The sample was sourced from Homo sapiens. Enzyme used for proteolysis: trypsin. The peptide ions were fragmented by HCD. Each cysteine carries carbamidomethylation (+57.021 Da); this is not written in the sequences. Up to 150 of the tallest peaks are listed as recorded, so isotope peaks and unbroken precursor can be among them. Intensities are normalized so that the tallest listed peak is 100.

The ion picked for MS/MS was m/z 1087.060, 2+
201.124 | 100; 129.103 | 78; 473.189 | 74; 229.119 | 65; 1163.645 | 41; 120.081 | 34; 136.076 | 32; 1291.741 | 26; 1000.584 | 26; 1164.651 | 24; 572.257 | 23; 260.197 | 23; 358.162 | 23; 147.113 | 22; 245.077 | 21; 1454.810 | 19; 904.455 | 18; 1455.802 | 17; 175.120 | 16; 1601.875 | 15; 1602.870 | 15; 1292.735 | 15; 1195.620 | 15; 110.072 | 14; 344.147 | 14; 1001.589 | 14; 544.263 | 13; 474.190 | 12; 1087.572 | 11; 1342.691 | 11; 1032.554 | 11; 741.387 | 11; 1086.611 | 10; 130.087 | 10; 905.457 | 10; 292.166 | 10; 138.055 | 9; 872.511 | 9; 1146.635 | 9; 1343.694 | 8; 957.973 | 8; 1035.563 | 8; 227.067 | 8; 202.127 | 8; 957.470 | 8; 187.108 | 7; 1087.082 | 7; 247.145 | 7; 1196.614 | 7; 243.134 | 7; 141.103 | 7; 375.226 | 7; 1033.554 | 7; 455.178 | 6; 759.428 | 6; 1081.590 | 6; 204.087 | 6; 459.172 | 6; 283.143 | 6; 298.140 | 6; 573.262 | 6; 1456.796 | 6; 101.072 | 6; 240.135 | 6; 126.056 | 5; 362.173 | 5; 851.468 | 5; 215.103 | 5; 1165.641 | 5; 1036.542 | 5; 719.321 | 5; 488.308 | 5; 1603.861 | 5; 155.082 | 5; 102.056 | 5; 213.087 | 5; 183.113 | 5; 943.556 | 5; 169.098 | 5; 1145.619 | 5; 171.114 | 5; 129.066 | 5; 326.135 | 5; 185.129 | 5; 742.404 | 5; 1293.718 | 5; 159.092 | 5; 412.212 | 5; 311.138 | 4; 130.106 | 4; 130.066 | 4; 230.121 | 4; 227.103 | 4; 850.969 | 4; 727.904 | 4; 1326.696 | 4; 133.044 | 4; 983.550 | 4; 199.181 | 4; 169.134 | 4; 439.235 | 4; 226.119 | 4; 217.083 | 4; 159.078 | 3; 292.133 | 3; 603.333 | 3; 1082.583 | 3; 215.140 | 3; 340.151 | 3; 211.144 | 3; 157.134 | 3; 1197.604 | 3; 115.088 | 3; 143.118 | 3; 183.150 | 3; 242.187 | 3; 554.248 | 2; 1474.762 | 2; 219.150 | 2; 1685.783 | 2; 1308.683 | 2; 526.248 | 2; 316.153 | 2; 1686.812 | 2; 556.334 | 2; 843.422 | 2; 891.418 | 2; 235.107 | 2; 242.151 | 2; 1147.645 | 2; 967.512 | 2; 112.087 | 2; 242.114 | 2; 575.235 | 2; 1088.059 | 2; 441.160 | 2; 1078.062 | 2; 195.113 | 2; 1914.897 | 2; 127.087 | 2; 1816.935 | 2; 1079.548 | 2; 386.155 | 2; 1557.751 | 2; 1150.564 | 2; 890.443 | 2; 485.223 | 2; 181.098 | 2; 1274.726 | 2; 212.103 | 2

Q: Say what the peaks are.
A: y_1 +K (147.11), y_2 +L (260.20), y_3 +D (375.23), y_4 +I (488.31), y_5 +D (603.33), y_8 +AIR (943.56), y_9 +G (1000.58), y_10 +Y (1163.65), y_11 +K (1291.74), y_12 +Y (1454.81), y_12(2+) (727.90), y_13 +F (1601.88), y_14(2+) +V (850.97), b_2 +DI (229.12), b_3 +E (358.16), b_4 +D (473.19), b_5 +V (572.26), b_6 +F (719.32), b_14(2+) (843.42), b_16(2+) +ID (957.47), y_1-H2O (129.10), y_1-NH3 (130.09), y_2-H2O (242.19), y_6-NH3 (742.40), y_9-NH3 (983.55), y_11-NH3 (1274.73), b_3-H2O (340.15), b_4-H2O (455.18), b_5-H2O (554.25), a_2 (201.12), a_5 (544.26), parent-H2O(2+) (1078.06), GA-CO internal (101.07), GA internal (129.07), AI-CO internal (157.13), AI internal (185.13), DV-CO internal (187.11), DV internal (215.10), IE-CO internal (215.14), ED-CO internal (217.08), VF-CO internal (219.15), ED-H2O internal (227.07), GAI internal (242.15), IE internal (243.13), ED internal (245.08), VF internal (247.15), FY-CO internal (283.14), YK internal (292.17), FY internal (311.14), EDV-H2O internal (326.14), EDV internal (344.15), DVF internal (362.17), FYK internal (439.24), imm E (102.06), imm R-NH3 (112.09), imm F (120.08), imm Y (136.08), y_1-H2O M+1 (130.11), a_2 M+1 (202.13), b_2 M+1 (230.12), b_4 M+1 (474.19), b_5 M+1 (573.26), y_14(2+) M+1 (851.47), b_16(2+) M+1 (957.97), y_9 M+1 (1001.59), y_10 M+1 (1164.65), y_11 M+1 (1292.74), y_12 M+1 (1455.80), y_12 M+2 (1456.80), y_13 M+1 (1602.87), y_13 M+2 (1603.86)

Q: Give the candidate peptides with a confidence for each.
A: DIEDVFYKYGAIRDIDLK
Conf.: 0.99

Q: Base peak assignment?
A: The signal at m/z 201.124 corresponds to a_2, namely the first 2 residues (DI), charge 1+, minus CO.

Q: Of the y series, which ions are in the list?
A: y1, y2, y3, y4, y5, y8, y9, y10, y11, y12, y13 and y14.